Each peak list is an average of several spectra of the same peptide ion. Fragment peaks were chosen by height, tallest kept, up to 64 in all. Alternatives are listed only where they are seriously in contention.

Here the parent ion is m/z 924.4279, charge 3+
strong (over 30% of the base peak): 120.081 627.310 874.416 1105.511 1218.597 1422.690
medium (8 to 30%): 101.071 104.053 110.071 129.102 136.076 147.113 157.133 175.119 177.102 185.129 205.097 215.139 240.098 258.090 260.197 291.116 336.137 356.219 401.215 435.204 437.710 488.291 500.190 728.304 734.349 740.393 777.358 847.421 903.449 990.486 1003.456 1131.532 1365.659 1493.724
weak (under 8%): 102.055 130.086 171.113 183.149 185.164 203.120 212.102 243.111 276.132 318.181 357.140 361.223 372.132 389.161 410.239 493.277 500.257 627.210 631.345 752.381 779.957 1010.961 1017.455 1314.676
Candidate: GFMVLGFPC(+57.02)NQFLEQEPGSDEEIK (prob. 0.90)
PTMs: carbamidomethylation on C9; Chemical formula: C123H183N29O40S2; Intensity explained: 36%; Bond coverage: 9 of 23; Protein: Thioredoxin/glutathione peroxidase BtuE (btuE, P06610); Order taken from the database: G1-F2, L5-F7, P8-Q15, G18-E22
What each peak is:
ion	m/z
y8	874.416
F immonium	120.081
b3	336.137
y1-18	129.102
M immonium	104.053
y1	147.113
PC(+57.02)NQ internal	500.190
b13-18	1493.724
y2	260.197
y8(2+)	437.710
y7	777.358
b2	205.097
b4	435.204
y9	1003.456
a2	177.102
Q immonium	101.071
y1-17	130.086
PGSD internal	357.140
PC(+57.02)N internal	372.132
b7	752.381
LGF internal	318.181
E immonium	102.055

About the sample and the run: The biological source of the sample is Escherichia coli. Frag. method: HCD.